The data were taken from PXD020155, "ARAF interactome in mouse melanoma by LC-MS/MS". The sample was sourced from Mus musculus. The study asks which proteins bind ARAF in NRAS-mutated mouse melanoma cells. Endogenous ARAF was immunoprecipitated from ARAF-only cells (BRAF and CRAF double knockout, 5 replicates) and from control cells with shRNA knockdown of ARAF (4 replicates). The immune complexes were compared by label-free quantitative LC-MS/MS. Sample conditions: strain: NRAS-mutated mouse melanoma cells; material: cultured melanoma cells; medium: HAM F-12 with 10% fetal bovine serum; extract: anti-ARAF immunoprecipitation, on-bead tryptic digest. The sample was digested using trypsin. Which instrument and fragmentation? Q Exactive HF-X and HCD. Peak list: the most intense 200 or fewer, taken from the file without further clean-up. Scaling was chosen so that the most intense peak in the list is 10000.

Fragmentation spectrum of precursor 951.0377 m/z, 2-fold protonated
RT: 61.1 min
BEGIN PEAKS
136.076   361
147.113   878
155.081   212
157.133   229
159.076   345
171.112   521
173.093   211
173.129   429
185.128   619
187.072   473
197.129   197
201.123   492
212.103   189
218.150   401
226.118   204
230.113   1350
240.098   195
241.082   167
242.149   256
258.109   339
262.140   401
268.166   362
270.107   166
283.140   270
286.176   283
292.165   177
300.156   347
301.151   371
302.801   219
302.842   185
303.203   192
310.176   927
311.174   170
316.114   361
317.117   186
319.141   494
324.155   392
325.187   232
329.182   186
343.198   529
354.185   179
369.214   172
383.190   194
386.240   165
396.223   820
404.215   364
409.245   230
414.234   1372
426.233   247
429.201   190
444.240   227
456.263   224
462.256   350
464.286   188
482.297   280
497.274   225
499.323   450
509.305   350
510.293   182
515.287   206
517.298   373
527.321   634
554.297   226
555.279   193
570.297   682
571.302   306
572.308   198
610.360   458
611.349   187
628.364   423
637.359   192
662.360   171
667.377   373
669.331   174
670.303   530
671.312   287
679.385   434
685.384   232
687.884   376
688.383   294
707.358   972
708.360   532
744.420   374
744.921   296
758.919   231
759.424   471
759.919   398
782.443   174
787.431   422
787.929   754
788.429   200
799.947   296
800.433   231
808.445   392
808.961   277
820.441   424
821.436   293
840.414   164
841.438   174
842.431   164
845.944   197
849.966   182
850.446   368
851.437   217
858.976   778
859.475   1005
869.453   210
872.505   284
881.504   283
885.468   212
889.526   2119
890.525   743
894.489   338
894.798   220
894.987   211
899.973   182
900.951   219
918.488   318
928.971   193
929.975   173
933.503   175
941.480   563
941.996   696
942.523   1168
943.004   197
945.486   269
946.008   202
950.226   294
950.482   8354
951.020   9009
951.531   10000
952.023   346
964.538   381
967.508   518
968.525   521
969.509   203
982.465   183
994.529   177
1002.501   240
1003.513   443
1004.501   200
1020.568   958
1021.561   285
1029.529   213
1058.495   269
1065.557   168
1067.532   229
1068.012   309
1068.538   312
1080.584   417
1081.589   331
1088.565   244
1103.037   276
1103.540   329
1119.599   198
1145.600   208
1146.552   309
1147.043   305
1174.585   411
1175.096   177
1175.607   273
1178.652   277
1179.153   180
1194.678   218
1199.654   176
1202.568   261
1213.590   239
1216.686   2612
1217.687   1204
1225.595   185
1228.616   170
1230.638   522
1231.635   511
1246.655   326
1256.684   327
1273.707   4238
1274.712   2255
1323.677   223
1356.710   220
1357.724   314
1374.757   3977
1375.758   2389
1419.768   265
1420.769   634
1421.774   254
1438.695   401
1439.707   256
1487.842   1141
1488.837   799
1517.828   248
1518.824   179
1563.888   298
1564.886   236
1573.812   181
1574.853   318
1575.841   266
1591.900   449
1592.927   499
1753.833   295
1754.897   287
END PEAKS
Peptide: LATQLTGPVMPIRNVYK
Conf.: 99%
Modified residues: none; Theoretical neutral mass: 1900.0604 Da; Explained intensity: 41%; Backbone bonds with an ion: 14 of 16; From protein: Large ribosomal subunit protein eL13 (Rpl13, P47963); Order not shown by the fragments: P11-I12, R13-N14
Ion assignments:
136.076	imm Y
147.113	y1
155.081	GP internal
157.133	a2
159.076	TG internal
173.093	AT internal
185.128	b2
197.129	PV internal
212.103	TQ-H2O internal
230.113	TQ internal
242.149	QL internal
268.166	b3-H2O
283.140	ATQ-H2O internal
286.176	b3
292.165	y2-H2O
301.151	ATQ internal
310.176	y2
325.187	TQL-H2O internal
343.198	TQL internal
369.214	LTGP internal
386.240	a4
396.223	b4-H2O
409.245	y3
414.234	b4
499.323	a5
509.305	b5-H2O
510.293	b5-NH3
527.321	b5
610.360	b6-H2O
628.364	b6
637.359	y11++
662.360	y5-NH3
667.377	b7-H2O
679.385	y5
685.384	b7
687.884	y12++
688.383	y12++ iso1
744.420	y13++
744.921	y13++ iso1
782.443	b8
799.947	y14-NH3++
808.445	y14++
849.966	y15-H2O++
858.976	y15++
859.475	y15++ iso1
872.505	y7-NH3
881.504	b9
889.526	y7
890.525	y7 iso1
894.489	y16++
894.987	y16++ iso1
942.523	precursor-NH3++
994.529	b10-H2O
1020.568	y8
1199.654	y10-NH3
1216.686	y10
1217.687	y10 iso1
1256.684	y11-NH3
1273.707	y11
1274.712	y11 iso1
1357.724	y12-NH3
1374.757	y12
1375.758	y12 iso1
1487.842	y13
1488.837	y13 iso1
1574.853	b15-NH3
1591.900	b15
Looks chimeric with: IGEEQSAEDAEDGPPELLFIHGGHTAK [z=3] - b2 171.112, y2 218.150, b3 300.156, b4 429.201, y6 570.297, y7 707.358, y8 820.441, y9 967.508, y13 1419.768